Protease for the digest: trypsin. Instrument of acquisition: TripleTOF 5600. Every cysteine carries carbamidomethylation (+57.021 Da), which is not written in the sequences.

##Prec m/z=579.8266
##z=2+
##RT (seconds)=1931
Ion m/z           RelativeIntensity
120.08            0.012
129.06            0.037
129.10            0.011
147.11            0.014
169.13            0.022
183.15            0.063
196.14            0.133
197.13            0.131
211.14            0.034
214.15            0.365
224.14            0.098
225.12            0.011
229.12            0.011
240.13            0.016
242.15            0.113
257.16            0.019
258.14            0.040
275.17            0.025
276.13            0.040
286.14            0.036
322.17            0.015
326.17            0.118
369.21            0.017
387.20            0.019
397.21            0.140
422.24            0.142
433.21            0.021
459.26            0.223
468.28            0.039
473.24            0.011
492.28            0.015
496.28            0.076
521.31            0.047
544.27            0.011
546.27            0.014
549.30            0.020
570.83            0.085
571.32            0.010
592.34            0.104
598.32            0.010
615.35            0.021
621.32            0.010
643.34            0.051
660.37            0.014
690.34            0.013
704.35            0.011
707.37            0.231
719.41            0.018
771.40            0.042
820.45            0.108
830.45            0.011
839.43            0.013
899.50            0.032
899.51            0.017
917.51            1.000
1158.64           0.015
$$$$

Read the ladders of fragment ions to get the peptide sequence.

Converting the precursor at m/z 579.8266 (2+) to neutral mass gives 1157.639 Da.

y series, read from the C-terminus, starting from water plus a proton (19.018):
y2 275.17: +256.15 = a gap that could be K + Q
y3 422.24: +147.07 = F
y4 521.31: +99.07 = V
y5 592.34: +71.03 = A
y6 707.37: +115.03 = D
y7 820.45: +113.08 = L/I
y8 917.51: +97.06 = P
Remainder from the last y ion to MH+: 241.14 = a gap that could be L/I + Q

Reading, N- to C-terminus: (241.14 Da)PLDAVF(256.15 Da) (unresolved stretches are given as masses). I and L are not distinguished.

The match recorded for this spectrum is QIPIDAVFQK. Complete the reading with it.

241.14 = QI (calculated 241.143)
256.15 = QK (calculated 256.154)
Peptide mass: 1157.644 Da (calculated).

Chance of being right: 0.99
Peak identities:
120.08	imm F
129.10	y1-H2O
211.14	IP internal
214.15	a2
224.14	b2-H2O
225.12	b2-NH3
229.12	ID internal
242.15	b2
257.16	y2-H2O
258.14	y2-NH3
275.17	y2
276.13	FQ internal
286.14	DAV internal
322.17	b3-NH3
326.17	PID internal
397.21	PIDA internal
422.24	y3
433.21	DAVF internal
459.26	y8²⁺
496.28	PIDAV internal
521.31	y4
549.30	b5-H2O
570.83	parent-H2O²⁺
571.32	parent-NH3²⁺
592.34	y5
621.32	b6-NH3
643.34	PIDAVF internal
690.34	y6-NH3
707.37	y6
719.41	b7-H2O
820.45	y7
899.50	y8-H2O
917.51	y8
1158.64	parent